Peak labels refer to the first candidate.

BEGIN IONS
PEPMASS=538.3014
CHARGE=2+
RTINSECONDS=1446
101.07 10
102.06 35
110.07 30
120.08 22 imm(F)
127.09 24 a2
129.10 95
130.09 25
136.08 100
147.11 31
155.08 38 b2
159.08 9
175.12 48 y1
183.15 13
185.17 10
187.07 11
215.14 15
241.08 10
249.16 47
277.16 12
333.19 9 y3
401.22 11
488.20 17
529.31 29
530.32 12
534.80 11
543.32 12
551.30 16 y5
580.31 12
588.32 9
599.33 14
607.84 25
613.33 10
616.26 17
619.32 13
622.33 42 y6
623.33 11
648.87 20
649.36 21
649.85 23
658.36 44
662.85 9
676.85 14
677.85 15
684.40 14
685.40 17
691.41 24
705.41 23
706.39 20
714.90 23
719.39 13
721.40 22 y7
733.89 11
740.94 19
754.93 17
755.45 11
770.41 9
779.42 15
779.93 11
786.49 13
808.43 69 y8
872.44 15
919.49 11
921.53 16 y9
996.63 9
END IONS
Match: GPISVAFAASR
How sure: 0.99
Modified residues: none
Elemental formula: C48H78N14O14
Monoisotopic mass: 1074.5822 Da
Precursor error: +5.6 ppm
Intensity explained: 22%
Bonds covered: 7 of 10
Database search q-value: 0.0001
From protein: G5 domain protein (DEACI_3473, A0A8S0WI00)
Protein positions: 440-450
Organism: Acididesulfobacillus acetoxydans

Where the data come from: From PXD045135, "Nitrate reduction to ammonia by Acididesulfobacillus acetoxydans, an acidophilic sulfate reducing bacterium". Organism of origin: Acididesulfobacillus acetoxydans. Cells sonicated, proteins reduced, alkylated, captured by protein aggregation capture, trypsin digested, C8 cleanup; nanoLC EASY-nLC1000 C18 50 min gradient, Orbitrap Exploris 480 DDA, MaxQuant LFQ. Sample conditions: strain: DSM 29876; material: cells; medium: anoxic basal medium with glycerol and yeast extract; time: mid-exponential phase; treatment: sulfate as electron acceptor (20 mM sulfate). Enzyme used for proteolysis: trypsin. For these measurements the instrument was Orbitrap Exploris 480 and fragmentation was done by HCD.